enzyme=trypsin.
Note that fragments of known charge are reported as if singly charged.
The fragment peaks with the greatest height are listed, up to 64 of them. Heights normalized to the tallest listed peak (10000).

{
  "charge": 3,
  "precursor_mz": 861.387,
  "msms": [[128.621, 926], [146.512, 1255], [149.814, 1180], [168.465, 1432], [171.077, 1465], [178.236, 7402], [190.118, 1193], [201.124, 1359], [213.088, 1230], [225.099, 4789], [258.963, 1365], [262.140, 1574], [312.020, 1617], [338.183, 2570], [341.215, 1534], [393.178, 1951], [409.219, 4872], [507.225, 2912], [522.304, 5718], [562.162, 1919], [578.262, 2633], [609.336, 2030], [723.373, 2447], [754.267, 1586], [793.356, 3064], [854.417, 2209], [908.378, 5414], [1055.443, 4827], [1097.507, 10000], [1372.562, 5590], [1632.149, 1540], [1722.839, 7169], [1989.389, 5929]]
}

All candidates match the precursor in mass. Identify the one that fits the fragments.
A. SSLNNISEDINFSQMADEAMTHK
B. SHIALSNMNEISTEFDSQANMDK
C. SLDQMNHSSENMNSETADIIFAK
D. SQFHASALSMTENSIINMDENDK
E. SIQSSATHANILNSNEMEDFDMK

It is B, SHIALSNMNEISTEFDSQANMDK. Totals of matched b and y ions: 0 for A, 16 for B, 1 for C, 1 for D and 3 for E.

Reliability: 99%
Ion assignments:
LS internal: 201.12
b2: 225.10
y2: 262.14
b3: 338.18
y3: 393.18
b4: 409.22
y4: 507.23
b5: 522.30
y5: 578.26
b6: 609.34
b7: 723.37
y7: 793.36
b8: 854.42
y8: 908.38
y9: 1055.44
b10: 1097.51
y12: 1372.56